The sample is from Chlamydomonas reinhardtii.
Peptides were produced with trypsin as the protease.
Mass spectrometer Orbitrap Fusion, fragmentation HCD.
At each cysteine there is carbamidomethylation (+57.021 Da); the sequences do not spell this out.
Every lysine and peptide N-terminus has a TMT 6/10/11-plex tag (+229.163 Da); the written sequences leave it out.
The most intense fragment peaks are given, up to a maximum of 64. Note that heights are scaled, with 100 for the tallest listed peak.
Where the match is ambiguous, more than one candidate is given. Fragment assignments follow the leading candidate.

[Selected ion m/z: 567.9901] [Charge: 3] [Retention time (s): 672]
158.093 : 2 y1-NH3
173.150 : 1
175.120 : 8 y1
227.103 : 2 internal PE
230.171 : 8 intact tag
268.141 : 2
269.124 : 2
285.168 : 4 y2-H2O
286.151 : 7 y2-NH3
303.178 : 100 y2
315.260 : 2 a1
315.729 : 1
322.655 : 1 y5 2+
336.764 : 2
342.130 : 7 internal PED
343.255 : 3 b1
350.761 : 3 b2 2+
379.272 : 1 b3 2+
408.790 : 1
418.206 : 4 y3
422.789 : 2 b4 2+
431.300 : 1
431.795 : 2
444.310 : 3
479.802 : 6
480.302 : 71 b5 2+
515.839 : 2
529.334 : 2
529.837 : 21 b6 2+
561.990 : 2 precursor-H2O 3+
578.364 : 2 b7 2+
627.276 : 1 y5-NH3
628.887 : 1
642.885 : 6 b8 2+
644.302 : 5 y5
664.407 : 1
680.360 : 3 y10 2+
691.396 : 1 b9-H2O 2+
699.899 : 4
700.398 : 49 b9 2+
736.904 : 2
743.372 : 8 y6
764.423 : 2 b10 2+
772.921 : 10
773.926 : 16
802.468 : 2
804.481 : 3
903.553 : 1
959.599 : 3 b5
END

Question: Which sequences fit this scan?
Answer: LKGSDVPEDQR [secure]

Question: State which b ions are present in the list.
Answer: b1, b2, b3, b4, b5, b6, b7, b8, b9 and b10.

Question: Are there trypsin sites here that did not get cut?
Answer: Cleavage did not occur after K2; the total is 1.

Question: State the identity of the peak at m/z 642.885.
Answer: The ion at m/z 642.885 is b8 2+, corresponding to the first 8 residues (LKGSDVPE), charge 2+.

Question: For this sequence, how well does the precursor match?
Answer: The theoretical m/z is 567.9894, which gives an error of +1.3 ppm.